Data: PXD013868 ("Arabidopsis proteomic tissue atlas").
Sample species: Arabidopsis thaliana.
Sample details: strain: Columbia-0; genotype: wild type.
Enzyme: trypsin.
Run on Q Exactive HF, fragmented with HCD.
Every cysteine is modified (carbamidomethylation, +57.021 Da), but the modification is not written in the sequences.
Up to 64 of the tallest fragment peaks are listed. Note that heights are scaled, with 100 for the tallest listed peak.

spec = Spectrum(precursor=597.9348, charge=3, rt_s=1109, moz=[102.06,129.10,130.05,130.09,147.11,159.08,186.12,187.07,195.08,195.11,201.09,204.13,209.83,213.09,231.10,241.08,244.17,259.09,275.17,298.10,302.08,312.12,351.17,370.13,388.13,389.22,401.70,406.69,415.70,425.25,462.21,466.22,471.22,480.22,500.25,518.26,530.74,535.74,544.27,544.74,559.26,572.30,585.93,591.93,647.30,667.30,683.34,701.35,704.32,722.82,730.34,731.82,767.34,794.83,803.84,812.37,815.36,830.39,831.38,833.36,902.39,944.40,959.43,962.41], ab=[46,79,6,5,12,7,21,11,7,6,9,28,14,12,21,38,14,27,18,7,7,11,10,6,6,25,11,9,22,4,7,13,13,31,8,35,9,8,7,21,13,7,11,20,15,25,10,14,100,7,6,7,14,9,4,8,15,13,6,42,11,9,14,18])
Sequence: GKKEEEEEEGEENAGK
Match probability: 99%
Matched intensity: 77%
Backbone bonds with an ion: 12 of 15
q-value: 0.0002
Order not shown by the fragments: G1-K2, K3-E5
Annotation: 147.11 [y1]; 204.13 [y2]; 275.17 [y3]; 389.22 [y4]; 195.11 [y4^2]; 518.26 [y5]; 647.30 [y6]; 704.32 [y7]; 833.36 [y8]; 962.41 [y9]; 803.84 [y14^2]; 186.12 [b2]; 572.30 [b5]; 701.35 [b6]; 351.17 [b6^2]; 830.39 [b7]; 415.70 [b7^2]; 959.43 [b8]; 480.22 [b8^2]; 544.74 [b9^2]; 794.83 [b14^2]; 129.10 [y1-H2O]; 130.09 [y1-NH3]; 500.25 [y5-H2O]; 815.36 [y8-H2O]; 944.40 [y9-H2O]; 425.25 [b4-H2O]; 683.34 [b6-H2O]; 406.69 [b7-H2O^2]; 471.22 [b8-H2O^2]; 535.74 [b9-H2O^2]; 591.93 [p-H2O^3]; 159.08 [int. EG-CO]; 187.07 [int. EG]; 231.10 [int. EE-CO]; 241.08 [int. EE-H2O]; 259.09 [int. EE]; 370.13 [int. EEE-H2O]; 388.13 [int. EEE]; 102.06 [E immonium]